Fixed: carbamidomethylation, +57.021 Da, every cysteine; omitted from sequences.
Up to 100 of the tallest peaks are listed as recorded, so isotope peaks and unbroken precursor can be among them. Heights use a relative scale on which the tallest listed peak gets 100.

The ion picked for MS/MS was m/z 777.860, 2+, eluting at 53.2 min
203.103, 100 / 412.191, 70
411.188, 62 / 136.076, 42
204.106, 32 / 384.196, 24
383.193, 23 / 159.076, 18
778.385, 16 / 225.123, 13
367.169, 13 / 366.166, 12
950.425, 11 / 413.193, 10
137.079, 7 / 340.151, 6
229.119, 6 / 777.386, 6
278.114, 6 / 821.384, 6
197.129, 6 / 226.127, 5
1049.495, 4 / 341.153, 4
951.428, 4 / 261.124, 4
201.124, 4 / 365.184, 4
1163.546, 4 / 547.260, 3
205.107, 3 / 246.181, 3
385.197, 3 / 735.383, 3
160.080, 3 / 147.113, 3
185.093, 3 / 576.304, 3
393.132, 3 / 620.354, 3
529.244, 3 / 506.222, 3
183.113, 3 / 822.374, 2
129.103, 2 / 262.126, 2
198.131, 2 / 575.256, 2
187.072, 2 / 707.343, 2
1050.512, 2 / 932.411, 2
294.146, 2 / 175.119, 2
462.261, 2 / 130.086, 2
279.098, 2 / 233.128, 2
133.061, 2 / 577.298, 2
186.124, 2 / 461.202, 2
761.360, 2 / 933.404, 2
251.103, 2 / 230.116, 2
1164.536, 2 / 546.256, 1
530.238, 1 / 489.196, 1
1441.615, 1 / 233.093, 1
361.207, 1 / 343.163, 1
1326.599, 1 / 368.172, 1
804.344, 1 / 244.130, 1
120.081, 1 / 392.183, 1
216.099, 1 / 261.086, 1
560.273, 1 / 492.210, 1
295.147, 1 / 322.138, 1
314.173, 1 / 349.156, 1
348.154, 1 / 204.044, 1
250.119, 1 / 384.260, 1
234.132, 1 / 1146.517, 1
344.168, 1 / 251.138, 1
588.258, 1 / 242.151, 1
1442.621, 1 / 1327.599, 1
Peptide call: IDYNVENMNTDVK
Assignment confidence: 0.99
Molecular formula: C65H103N17O25S
Theoretical neutral mass: 1553.7032 Da
Bond coverage: 12 of 12
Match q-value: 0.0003
Protein: t-SNARE affecting a late Golgi compartment protein 2 (tlg2, A0ABP0DB59)
Measured neutral mass: 1553.705 Da
Stretches of unproven order: none
Peak labels:
129.103 y1-H2O
130.086 y1-NH3
136.076 imm Y
137.079 imm Y isotope
147.113 y1
201.124 a2
229.119 b2
246.181 y2
343.163 NVE internal
361.207 y3
392.183 b3
411.188 y7^2
462.261 y4
489.196 b4-NH3
492.210 DYNV internal
506.222 b4
576.304 y5
588.258 b5-NH3
707.343 y6
804.344 y7-NH3
821.384 y7
932.411 y8-H2O
950.425 y8
951.428 y8 isotope
1049.495 y9
1146.517 y10-NH3
1163.546 y10
1326.599 y11
1327.599 y11 isotope
1441.615 y12
1442.621 y12 isotope

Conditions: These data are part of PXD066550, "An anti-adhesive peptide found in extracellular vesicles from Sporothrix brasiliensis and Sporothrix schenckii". Sample from Sporothrix sp. Digestion was done with trypsin. These are HCD spectra acquired on Orbitrap Exploris 480.